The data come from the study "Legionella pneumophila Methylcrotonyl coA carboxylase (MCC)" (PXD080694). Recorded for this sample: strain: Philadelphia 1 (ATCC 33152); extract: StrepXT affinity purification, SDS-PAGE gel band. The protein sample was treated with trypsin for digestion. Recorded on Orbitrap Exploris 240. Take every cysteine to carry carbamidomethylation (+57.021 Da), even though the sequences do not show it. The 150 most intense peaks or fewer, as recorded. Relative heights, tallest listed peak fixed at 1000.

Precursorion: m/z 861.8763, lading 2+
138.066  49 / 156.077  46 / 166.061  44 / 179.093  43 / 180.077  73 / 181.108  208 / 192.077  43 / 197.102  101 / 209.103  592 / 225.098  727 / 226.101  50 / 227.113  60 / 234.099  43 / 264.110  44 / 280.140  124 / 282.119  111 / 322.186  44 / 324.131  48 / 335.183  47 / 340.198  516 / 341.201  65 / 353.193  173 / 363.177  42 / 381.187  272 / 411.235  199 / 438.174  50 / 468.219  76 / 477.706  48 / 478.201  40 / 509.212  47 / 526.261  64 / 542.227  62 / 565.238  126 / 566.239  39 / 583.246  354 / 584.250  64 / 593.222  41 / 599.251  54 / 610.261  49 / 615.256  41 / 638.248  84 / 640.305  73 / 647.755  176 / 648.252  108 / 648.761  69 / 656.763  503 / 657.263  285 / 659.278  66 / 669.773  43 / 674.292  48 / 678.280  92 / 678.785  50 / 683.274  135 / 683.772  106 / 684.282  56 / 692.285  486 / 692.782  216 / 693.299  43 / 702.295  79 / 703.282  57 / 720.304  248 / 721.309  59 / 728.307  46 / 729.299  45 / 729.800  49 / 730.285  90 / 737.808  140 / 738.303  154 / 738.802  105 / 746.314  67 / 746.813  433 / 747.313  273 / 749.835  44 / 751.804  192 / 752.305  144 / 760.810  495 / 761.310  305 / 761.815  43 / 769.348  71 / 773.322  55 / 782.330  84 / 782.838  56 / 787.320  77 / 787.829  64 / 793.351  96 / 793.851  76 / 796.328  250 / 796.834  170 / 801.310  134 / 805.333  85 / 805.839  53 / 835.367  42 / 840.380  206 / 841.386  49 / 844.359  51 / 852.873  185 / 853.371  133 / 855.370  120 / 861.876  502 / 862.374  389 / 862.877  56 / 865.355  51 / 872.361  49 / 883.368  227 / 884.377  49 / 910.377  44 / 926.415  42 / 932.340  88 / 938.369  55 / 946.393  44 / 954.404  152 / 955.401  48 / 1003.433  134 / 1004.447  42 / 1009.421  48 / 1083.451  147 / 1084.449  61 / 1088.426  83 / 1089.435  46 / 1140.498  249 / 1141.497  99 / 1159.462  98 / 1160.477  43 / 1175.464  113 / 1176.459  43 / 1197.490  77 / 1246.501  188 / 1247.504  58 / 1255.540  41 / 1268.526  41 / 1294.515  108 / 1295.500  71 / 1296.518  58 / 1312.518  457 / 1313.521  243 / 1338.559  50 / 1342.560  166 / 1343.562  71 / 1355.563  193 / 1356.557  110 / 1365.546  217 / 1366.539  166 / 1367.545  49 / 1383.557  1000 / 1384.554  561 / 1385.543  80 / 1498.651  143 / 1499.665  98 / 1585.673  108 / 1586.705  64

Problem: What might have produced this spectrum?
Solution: HSGVSDHYAENDAHAL
Assignment confidence: 99%
Runners-up: none close

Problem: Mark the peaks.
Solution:
ion	m/z
internal AH-CO	181.108
a2	197.102
internal AH	209.103
b2	225.098
b2 iso1	226.101
b3-H2O	264.110
internal AHA	280.140
b3	282.119
y3-H2O	322.186
internal DAH	324.131
y3	340.198
y3 iso1	341.201
a4	353.193
b4-H2O	363.177
b4	381.187
y4	411.235
internal NDAH	438.174
b5	468.219
b9++	477.706
y5	526.261
b10++	542.227
b6-H2O	565.238
b6-H2O iso1	566.239
b6	583.246
b6 iso1	584.250
b11++	599.251
y6	640.305
b12-H2O++	647.755
b12-H2O++ iso1	648.252
b12++	656.763
b12++ iso1	657.263
b13-H2O++	683.274
b13-H2O++ iso1	683.772
b13++	692.285
b13++ iso1	692.782
b7-H2O	702.295
b7	720.304
b7 iso1	721.309
y14++	749.835
b14-H2O++	751.804
b14-H2O++ iso1	752.305
b14++	760.810
b14++ iso1	761.310
b14++ iso2	761.815
y7	769.348
b15-H2O++	787.320
b15-H2O++ iso1	787.829
y15++	793.351
y15++ iso1	793.851
b15++	796.328
b15++ iso1	796.834
y8	840.380
y8 iso1	841.386
parent-H2O++	852.873
parent-H2O++ iso1	853.371
a8	855.370
parent++	861.876
parent++ iso1	862.374
parent++ iso2	862.877
b8-H2O	865.355
b8	883.368
b8 iso1	884.377
a9	926.415
b9	954.404
b9 iso1	955.401
b10	1083.451
b10 iso1	1084.449
y10	1140.498
y10 iso1	1141.497
b11	1197.490
y11	1255.540
b12-H2O	1294.515
b12-NH3	1295.500
b12	1312.518
b12 iso1	1313.521
y12	1342.560
y12 iso1	1343.562
a13	1355.563
a13 iso1	1356.557
b13-H2O	1365.546
b13-H2O iso1	1366.539
b13-H2O iso2	1367.545
b13	1383.557
b13 iso1	1384.554
y14	1498.651
y14 iso1	1499.665
y15	1585.673